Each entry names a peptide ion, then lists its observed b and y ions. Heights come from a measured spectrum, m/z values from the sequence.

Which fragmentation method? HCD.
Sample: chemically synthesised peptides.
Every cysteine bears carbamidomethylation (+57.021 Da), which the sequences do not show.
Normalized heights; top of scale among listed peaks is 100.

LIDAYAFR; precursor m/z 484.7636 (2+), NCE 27
(175.119) 2.0 y1
(227.175) 14.0 b2
(322.187) 1.0 y2
(342.202) 6.0 b3
(393.224) 5.0 y3
(413.239) 1.0 b4
(556.288) 10.0 y4
(627.325) 15.0 y5
(742.352) 100.0 y6
(855.436) 9.0 y7

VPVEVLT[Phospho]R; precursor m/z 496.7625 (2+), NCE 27
(175.119) 9.0 y1
(197.128) 75.0 b2
(296.197) 16.0 b3
(356.133) 2.0 y2
(425.239) 22.0 b4
(447.228) 100.0 y7^2
(469.217) 5.0 y3
(524.308) 7.0 b5
(568.285) 11.0 y4
(637.392) 6.0 b6
(697.328) 18.0 y5
(893.449) 18.0 y7

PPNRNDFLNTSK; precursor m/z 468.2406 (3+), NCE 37
(147.113) 82.6 y1
(195.113) 5.8 b2
(234.145) 93.0 y2
(309.156) 4.7 b3
(335.193) 53.5 y3
(347.667) 100.0 b6^2
(421.201) 34.9 b7^2
(449.235) 41.9 y4
(477.743) 32.6 b8^2
(534.765) 27.9 b9^2
(562.320) 16.3 y5
(579.300) 11.6 b5
(604.805) 14.0 y10^2
(653.331) 68.6 y11^2
(694.327) 25.6 b6
(709.388) 12.8 y6
(841.395) 30.2 b7
(938.458) 4.7 y8
(954.479) 19.8 b8
(1068.522) 8.1 b9

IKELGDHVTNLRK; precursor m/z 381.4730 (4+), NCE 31
(147.113) 37.0 y1
(208.653) 2.0 y3^2
(242.186) 7.0 b2
(289.843) 10.0 y7^3
(303.214) 9.0 y2
(316.198) 10.0 y5^2
(328.186) 3.0 y8^3
(347.193) 7.0 y9^3
(365.732) 14.0 y6^2
(371.229) 8.0 b3
(384.888) 7.0 y10^3
(416.298) 12.0 y3
(427.902) 3.0 y11^3
(434.262) 42.0 y7^2
(470.600) 23.0 y12^3
(484.313) 3.0 b4
(491.775) 11.0 y8^2
(520.286) 70.0 y9^2
(530.341) 27.0 y4
(576.828) 45.0 y10^2
(631.389) 100.0 y5
(641.349) 31.0 y11^2
(730.457) 34.0 y6

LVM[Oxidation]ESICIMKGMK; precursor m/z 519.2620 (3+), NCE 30
(147.113) 14.0 y1
(213.160) 19.0 b2
(335.175) 8.0 y3
(360.195) 3.0 b3
(434.216) 6.0 y7^2
(463.270) 6.0 y4
(490.758) 6.0 y8^2
(534.274) 12.0 y9^2
(576.270) 2.0 b5
(594.310) 11.0 y5
(598.795) 19.0 y10^2
(672.313) 100.0 y11^2
(707.394) 11.0 y6
(721.847) 17.0 y12^2
(867.425) 20.0 y7
(980.509) 6.0 y8
(1067.541) 11.0 y9
(1196.584) 3.0 y10

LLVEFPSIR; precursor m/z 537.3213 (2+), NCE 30
(175.119) 3.0 y1
(227.175) 71.0 b2
(236.648) 3.0 y4^2
(310.182) 4.0 y5^2
(326.244) 8.0 b3
(375.235) 2.0 y3
(424.237) 3.0 y7^2
(455.286) 5.0 b4
(472.288) 40.0 y4
(619.356) 50.0 y5
(748.399) 70.0 y6
(847.467) 100.0 y7
(960.551) 9.0 y8

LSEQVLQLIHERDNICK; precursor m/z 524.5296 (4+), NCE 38
(147.113) 36.0 y1
(201.123) 44.0 b2
(307.143) 100.0 y2
(312.152) 18.0 y7^3
(420.228) 6.0 y3
(458.225) 15.0 b4
(467.724) 4.0 y7^2
(534.270) 18.0 y4
(536.254) 86.0 y8^2
(557.293) 16.0 b5
(592.796) 48.0 y9^2
(649.338) 61.0 y10^2
(650.335) 21.0 b16^3
(713.367) 36.0 y11^2
(769.909) 70.0 y12^2
(805.398) 27.0 y6
(819.443) 27.0 y13^2
(883.473) 5.0 y14^2
(934.441) 39.0 y7
(1071.500) 78.0 y8
(1184.584) 33.0 y9
(1297.668) 22.0 y10